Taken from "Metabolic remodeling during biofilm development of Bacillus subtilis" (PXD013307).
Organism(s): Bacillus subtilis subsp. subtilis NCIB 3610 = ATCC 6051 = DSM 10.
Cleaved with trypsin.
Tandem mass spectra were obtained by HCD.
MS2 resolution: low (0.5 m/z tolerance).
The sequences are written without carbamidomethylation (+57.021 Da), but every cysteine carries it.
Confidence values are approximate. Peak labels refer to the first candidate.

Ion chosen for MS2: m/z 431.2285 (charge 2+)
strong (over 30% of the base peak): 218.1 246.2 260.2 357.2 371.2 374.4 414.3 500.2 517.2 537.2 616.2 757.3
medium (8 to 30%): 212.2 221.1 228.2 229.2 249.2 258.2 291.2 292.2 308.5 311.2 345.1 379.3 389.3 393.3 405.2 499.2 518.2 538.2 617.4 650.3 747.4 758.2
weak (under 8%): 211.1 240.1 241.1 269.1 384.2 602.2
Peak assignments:
| m/z | ion |
|---|---|
| 218.1 | a2 |
| 228.2 | b2-H2O |
| 246.2 | b2 |
| 260.2 | y2 |
| 345.1 | b3 |
| 374.4 | y6^2 |
| 389.3 | y3 |
| 499.2 | y4-H2O |
| 517.2 | y4 |
| 518.2 | y4 M+1 |
| 602.2 | b5 |
| 616.2 | y5 |
| 617.4 | y5 M+1 |
| 747.4 | y6 |
Proposed peptide: NMVQELK (confidence 99%)
Modified residues: none
Chemical formula: C36H64N10O12S
Calculated monoisotopic mass: 860.4426 Da
Cleavages seen: 5 of 6
Source protein: Septum site-determining protein MinD (minD, Q01464)
Species: Bacillus subtilis
Precursor neutral mass: 860.442 Da